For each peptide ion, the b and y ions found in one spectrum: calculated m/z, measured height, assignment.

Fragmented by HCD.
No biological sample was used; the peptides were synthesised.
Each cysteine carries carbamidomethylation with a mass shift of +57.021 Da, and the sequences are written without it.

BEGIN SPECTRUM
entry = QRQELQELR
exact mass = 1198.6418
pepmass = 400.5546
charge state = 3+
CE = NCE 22
# MZ	RelativeIntensity	ion
175.119	77	y1
207.116	14	b3²⁺
209.126	4	y3²⁺
271.638	190	b4²⁺
273.156	54	y4²⁺
285.167	31	b2
288.203	219	y2
328.180	135	b5²⁺
329.698	42	y5²⁺
392.209	74	b6²⁺
413.226	41	b3
417.246	593	y3
456.730	17	b7²⁺
458.248	4	y7²⁺
536.299	62	y8²⁺
542.268	644	b4
545.304	999	y4
655.352	214	b5
658.388	96	y5
783.411	17	b6
787.431	10	y6
915.489	4	y7
END SPECTRUM

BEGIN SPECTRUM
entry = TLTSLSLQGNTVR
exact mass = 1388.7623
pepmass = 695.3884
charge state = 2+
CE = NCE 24
# MZ	RelativeIntensity	ion
175.119	79	y1
215.139	409	b2
274.187	48	y2
316.187	165	b3
337.683	1	y6²⁺
375.235	68	y3
394.225	4	y7²⁺
403.219	78	b4
437.741	11	y8²⁺
489.278	64	y4
494.283	68	y9²⁺
516.303	110	b5
537.799	29	y10²⁺
546.299	512	y5
588.323	369	y11²⁺
603.335	65	b6
644.865	25	y12²⁺
674.358	549	y6
716.419	28	b7
787.442	331	y7
844.477	45	b8
874.474	999	y8
901.499	12	b9
987.558	196	y9
1015.542	11	b10
1074.590	290	y10
1116.589	10	b11
1175.638	398	y11
1215.658	8	b12
1288.722	2	y12
END SPECTRUM

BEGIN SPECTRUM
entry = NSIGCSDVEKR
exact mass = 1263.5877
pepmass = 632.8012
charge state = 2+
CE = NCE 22
# MZ	RelativeIntensity	ion
175.119	80	y1
202.082	186	b2
303.214	246	y2
315.166	274	b3
372.188	42	b4
432.257	33	y3
475.722	163	y8²⁺
531.325	87	y4
532.264	521	y9²⁺
575.780	207	y10²⁺
646.352	31	y5
733.384	110	y6
734.277	41	b7
893.415	158	y7
950.436	999	y8
962.388	123	b9
1063.520	155	y9
1090.483	34	b10
END SPECTRUM

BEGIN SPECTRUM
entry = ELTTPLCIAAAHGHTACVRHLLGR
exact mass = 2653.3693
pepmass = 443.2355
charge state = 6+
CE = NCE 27
# MZ	RelativeIntensity	ion
232.140	13	y2
243.134	34	b2
344.182	21	b3
345.224	19	y3
394.889	22	y10³⁺
440.575	30	y11³⁺
445.229	59	b4
459.582	47	y12³⁺
505.269	282	y13³⁺
505.787	75	y8²⁺
525.265	23	b15³⁺
528.948	195	y14³⁺
541.306	77	y9²⁺
542.282	71	b5
552.627	400	y15³⁺
576.306	999	y16³⁺
591.830	130	y10²⁺
614.001	131	y17³⁺
655.366	18	b6
660.359	94	y11²⁺
667.344	77	y18³⁺
668.340	29	b13²⁺
688.870	291	y12²⁺
757.399	69	y13²⁺
792.918	28	y14²⁺
828.437	19	y15²⁺
END SPECTRUM

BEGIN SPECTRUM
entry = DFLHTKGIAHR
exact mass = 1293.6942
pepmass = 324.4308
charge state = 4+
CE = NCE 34
# MZ	RelativeIntensity	ion
156.593	155	y2²⁺
175.119	875	y1
192.111	162	y3²⁺
248.653	32	y4²⁺
263.103	25	b2
277.164	101	y5²⁺
307.179	495	y8³⁺
312.178	447	y2
341.211	71	y6²⁺
344.874	76	y9³⁺
383.215	999	y3
391.735	127	y7²⁺
460.265	183	y8²⁺
496.299	86	y4
553.320	490	y5
590.341	14	y10²⁺
681.415	105	y6
782.463	100	y7
END SPECTRUM

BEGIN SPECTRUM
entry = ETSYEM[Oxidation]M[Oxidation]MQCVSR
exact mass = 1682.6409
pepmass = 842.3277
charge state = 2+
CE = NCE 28
# MZ	RelativeIntensity	ion
175.119	248	y1
231.098	104	b2
262.151	999	y2
318.130	119	b3
361.219	319	y3
464.196	60	y7²⁺
481.193	27	b4
521.250	905	y4
537.714	192	y8²⁺
602.235	118	y9²⁺
610.235	67	b5
649.309	607	y5
683.767	250	y10²⁺
727.283	213	y11²⁺
757.271	43	b6
777.806	37	y12²⁺
780.349	525	y6
904.306	33	b7
927.385	416	y7
1035.347	23	b8
1074.420	478	y8
1163.405	45	b9
1203.463	410	y9
1366.526	87	y10
1453.558	55	y11
END SPECTRUM

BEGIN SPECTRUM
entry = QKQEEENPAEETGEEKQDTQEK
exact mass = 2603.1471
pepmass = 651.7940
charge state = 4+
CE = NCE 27
# MZ	RelativeIntensity	ion
147.113	23	y1
257.161	11	b2
276.155	15	y2
322.156	16	b5²⁺
385.219	15	b3
386.677	34	b6²⁺
438.725	13	y7²⁺
443.699	117	b7²⁺
492.225	61	b8²⁺
503.246	28	y8²⁺
505.262	61	y4
514.262	15	b4
527.744	53	b9²⁺
573.595	999	y15³⁺
592.265	24	b10²⁺
596.278	112	y10²⁺
611.610	80	y16³⁺
620.289	33	y5
646.802	181	y11²⁺
711.323	237	y12²⁺
734.321	16	b19³⁺
748.347	31	y6
772.347	79	b6
775.844	768	y13²⁺
811.363	293	y14²⁺
826.037	19	y21³⁺
859.889	843	y15²⁺
876.442	16	y7
886.390	145	b7
916.911	77	y16²⁺
981.432	16	y17²⁺
END SPECTRUM

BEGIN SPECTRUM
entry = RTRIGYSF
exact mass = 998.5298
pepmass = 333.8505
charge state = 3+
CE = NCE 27
# MZ	RelativeIntensity	ion
166.086	959	y1
207.632	86	b3²⁺
253.118	54	y2
292.685	297	b5²⁺
374.217	630	b6²⁺
417.733	999	b7²⁺
584.363	41	b5
747.426	126	b6
END SPECTRUM

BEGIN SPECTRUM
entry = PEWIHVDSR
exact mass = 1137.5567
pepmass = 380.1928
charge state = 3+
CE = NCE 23
# MZ	RelativeIntensity	ion
175.119	43	y1
227.103	279	b2
238.627	60	y4²⁺
262.151	999	y2
307.156	544	y5²⁺
332.166	625	b5²⁺
363.698	209	y6²⁺
377.178	618	y3
381.700	88	b6²⁺
413.182	257	b3
439.214	239	b7²⁺
456.738	726	y7²⁺
476.246	787	y4
482.730	11	b8²⁺
521.259	943	y8²⁺
526.266	157	b4
613.305	534	y5
663.325	146	b5
726.389	150	y6
END SPECTRUM

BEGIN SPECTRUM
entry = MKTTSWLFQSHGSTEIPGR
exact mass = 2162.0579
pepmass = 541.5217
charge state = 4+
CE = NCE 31
# MZ	RelativeIntensity	ion
165.100	257	y3²⁺
175.119	157	y1
232.140	79	y2
260.143	61	b2
329.193	999	y3
361.190	18	b3
439.218	104	y12³⁺
442.277	133	y4
477.244	146	y9²⁺
520.760	114	y10²⁺
549.270	47	b5
571.320	23	y5
584.789	69	y11²⁺
635.315	16	y17³⁺
658.323	534	y12²⁺
672.367	43	y6
714.865	149	y13²⁺
735.349	178	b6
759.400	64	y7
796.880	20	b14²⁺
816.421	177	y8
848.433	76	b7
861.401	87	b15²⁺
953.480	55	y9
1040.512	78	y10
END SPECTRUM